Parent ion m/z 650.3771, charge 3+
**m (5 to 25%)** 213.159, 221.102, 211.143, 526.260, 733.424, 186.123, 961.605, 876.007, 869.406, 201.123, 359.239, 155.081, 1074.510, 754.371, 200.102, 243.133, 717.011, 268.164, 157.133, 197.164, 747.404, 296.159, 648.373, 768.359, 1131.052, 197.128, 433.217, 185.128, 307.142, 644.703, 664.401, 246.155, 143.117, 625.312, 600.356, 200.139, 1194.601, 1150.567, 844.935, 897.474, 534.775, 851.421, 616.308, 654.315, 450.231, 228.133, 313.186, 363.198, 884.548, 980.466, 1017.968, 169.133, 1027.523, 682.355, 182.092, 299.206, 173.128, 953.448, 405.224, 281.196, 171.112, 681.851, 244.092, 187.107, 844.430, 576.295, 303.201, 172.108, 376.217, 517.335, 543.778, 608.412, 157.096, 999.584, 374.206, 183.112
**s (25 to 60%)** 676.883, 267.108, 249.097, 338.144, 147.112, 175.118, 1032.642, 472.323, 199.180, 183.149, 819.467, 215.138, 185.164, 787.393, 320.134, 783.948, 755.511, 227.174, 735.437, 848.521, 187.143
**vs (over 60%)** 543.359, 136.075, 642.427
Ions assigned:
175.118  y1
186.123  b2
246.155  y2
281.196  b3-H2O
299.206  b3
359.239  y3
472.323  y4
543.359  y5
608.412  b6
642.427  y6
644.703  precursor-NH3 3+
755.511  y7
819.467  b8-NH3
884.548  y8
999.584  y9
1194.601  b11
Suggested sequence: GKLPIVNNNDELVAIIAR
Chance of being right: 99%
Modifications: none
Molecular formula: C86H149N25O26
Error: -0.6 ppm
Share of listed intensity explained: 21%
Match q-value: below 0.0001
Taxon: Sparus aurata
Order taken from the database: G1-K2, P4-V6
Likely interfering peptide: YPSLSLHGIEGAFAETGAK/3 at m/z 650.00, with y1 147.112, y4 376.217, y6 576.295, y9 851.421, y10 980.466, y12 1150.567

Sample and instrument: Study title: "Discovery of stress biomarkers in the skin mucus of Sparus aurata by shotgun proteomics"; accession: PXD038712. Sample: Sparus aurata. Conditions of this sample: material: skin mucus; treatment: hypoxia. Peptides were produced with trypsin as the protease. Acquisition was done on Q Exactive.